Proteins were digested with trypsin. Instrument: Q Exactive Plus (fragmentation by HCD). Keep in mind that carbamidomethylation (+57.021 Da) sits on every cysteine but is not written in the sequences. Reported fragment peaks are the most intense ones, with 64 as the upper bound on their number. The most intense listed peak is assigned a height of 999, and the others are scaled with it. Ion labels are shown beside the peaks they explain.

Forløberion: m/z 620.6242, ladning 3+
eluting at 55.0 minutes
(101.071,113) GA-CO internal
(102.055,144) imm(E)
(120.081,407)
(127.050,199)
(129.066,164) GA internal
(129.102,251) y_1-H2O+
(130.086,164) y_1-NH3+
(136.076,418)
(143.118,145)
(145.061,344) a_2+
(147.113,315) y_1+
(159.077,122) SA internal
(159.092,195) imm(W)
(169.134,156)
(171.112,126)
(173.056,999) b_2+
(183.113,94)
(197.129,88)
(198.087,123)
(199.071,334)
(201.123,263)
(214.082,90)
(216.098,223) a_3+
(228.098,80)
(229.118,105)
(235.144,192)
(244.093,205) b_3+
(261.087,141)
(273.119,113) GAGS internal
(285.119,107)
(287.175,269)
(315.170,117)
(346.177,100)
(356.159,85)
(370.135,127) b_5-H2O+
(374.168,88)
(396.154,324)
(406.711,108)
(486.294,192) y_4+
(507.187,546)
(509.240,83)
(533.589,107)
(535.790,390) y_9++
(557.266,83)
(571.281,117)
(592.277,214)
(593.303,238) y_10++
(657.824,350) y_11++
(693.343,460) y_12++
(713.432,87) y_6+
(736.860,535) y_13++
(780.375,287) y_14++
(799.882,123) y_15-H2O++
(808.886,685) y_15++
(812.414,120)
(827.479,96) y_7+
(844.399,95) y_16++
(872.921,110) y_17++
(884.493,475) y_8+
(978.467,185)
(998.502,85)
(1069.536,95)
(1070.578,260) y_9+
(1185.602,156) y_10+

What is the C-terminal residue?
It is lysine (K).

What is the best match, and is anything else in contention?
N[Deamidated]GAGSSAEDWGNARPLEK
Reliability: 99%